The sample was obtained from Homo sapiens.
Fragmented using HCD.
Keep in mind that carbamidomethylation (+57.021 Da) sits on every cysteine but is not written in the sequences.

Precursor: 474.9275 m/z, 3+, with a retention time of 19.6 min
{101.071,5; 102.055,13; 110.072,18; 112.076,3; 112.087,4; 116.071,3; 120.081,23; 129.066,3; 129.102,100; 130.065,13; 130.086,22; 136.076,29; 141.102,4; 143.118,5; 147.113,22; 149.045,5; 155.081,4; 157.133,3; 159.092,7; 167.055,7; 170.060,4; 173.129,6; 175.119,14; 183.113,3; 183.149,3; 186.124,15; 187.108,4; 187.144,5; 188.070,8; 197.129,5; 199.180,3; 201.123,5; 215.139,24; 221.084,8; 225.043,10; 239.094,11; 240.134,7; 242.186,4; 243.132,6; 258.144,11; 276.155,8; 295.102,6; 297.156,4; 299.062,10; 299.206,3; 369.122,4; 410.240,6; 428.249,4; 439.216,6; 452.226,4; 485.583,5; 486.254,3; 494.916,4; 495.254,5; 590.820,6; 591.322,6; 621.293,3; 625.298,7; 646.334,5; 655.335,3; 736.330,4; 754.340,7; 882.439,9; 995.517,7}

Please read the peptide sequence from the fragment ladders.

In neutral form, the 3+ precursor at m/z 474.9275 has a mass of 1421.761 Da.

Beginning at water plus a proton (19.018), read the y ions from the C-terminus:
y1 147.113: +128.095 = K
y2 276.155: +129.042 = E
y3 439.216: +163.061 = Y
y4 625.298: +186.082 = W
y5 754.340: +129.042 = E
y6 882.439: +128.099 = K
y7 995.517: +113.078 = L/I
Between the last y ion and the whole peptide (MH+): 427.25 = a stretch that the mass alone does not identify

For the b series, read from the N-terminus and start from a proton (1.007):
b2 243.132: +242.125 = a gap, perhaps E + L/I, or K + N
b4 428.249: +185.117 = a gap, perhaps G + K

These singly charged ions give only part of the sequence: (242.125 Da)(185.117 Da)LKEWYEK. Leu and Ile weigh the same, so both are written L.

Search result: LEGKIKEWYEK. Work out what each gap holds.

LE weighs 242.127, for the gap of 242.125.
GK weighs 185.116, for the gap of 185.117.
Peptide mass: 1421.755 Da (calculated).

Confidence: 0.99
Peak annotations: 102.055 = imm. E | 129.102 = y1-H2O | 130.086 = y1-NH3 | 136.076 = imm. Y | 147.113 = y1 | 159.092 = imm. W | 215.139 = a2 | 243.132 = b2 | 258.144 = y2-H2O | 276.155 = y2 | 299.206 = internal GKI | 410.240 = b4-H2O | 428.249 = b4 | 439.216 = y3 | 590.820 = y9++ | 591.322 = y9++ M+1 | 625.298 = y4 | 646.334 = y10-H2O++ | 655.335 = y10++ | 736.330 = y5-H2O | 754.340 = y5 | 882.439 = y6 | 995.517 = y7